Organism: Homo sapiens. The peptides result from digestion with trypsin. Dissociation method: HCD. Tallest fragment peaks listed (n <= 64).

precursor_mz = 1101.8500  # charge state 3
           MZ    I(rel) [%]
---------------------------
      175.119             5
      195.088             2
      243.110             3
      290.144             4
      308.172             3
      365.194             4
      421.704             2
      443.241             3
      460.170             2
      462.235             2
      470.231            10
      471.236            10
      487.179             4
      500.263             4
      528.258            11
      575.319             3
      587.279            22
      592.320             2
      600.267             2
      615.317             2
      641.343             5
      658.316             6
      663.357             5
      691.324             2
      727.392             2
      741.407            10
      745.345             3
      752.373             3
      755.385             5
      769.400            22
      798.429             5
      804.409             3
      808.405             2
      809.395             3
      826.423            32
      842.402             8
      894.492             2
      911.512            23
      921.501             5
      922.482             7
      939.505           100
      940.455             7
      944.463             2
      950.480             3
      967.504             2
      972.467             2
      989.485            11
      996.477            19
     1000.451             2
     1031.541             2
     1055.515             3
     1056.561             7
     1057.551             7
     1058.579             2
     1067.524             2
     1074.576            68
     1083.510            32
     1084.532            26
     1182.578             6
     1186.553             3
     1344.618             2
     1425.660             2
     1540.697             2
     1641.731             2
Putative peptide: NQDEINKNVMSAFGLTDDQVSGPPSAPAEDR at M+1
Confidence: 90%
Monoisotopic mass: 3301.5157 Da
Explained intensity: 27%
From protein: Protein TFG (TFG, Q92734)
Protein positions: 173-203
Neutral mass: 3302.528 Da (M+1 peak)
Order not fixed by the main ion series: N1-Q2, D3-E4, N6-K7, N8-V9, S11-A12, F13-L15, D18-Q19, P27-E29
Fragment assignments: y11 (1083.510) | y5 (587.279) | y10 (996.477) | b9++ (528.258) | y9++ (470.231) | b7 (842.402) | y12 (1182.578) | y6 (658.316) | y1 (175.119) | b4 (487.179) | y2 (290.144) | b9 (1055.515) | b2 (243.110) | y7 (745.345) | b10 (1186.553) | b5 (600.267) | int(TDDQ) (460.170) | y15 (1540.697) | b7++ (421.704) | y16 (1641.731) | y14 (1425.660) | b12 (1344.618)